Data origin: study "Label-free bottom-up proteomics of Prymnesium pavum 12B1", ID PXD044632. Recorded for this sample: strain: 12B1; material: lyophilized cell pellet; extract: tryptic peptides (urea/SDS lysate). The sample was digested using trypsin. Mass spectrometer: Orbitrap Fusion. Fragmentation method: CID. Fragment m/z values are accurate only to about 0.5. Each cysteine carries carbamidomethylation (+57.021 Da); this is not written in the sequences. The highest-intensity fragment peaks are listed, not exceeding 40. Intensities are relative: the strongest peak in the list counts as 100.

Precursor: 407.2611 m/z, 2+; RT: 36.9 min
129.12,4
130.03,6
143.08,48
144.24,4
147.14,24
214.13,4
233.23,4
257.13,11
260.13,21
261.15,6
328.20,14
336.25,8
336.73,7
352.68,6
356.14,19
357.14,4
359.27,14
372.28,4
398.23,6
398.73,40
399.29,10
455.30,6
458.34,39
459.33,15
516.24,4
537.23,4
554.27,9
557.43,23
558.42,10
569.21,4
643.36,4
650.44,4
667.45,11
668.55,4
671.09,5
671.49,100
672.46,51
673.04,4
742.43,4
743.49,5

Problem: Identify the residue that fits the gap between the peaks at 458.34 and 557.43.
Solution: With a residue mass of 99.07, valine (V) matches the gap of 99.09.

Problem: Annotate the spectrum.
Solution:
y1-H2O: 129.12
y1-NH3: 130.03
b2: 143.08
y1: 147.14
b3: 257.13
y2: 260.13
a4: 328.20
y6++: 336.25
b4: 356.14
b4 isotope: 357.14
y3: 359.27
p-H2O++: 398.73
b5: 455.30
y4: 458.34
y4 isotope: 459.33
b6-NH3: 537.23
b6: 554.27
y5: 557.43
y5 isotope: 558.42
b7-NH3: 650.44
b7: 667.45
b7 isotope: 668.55
y6: 671.49
y6 isotope: 672.46
y7: 742.43

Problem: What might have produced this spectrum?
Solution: AANVVVLK (confident)

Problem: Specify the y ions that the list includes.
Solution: y1, y2, y3, y4, y5, y6 and y7.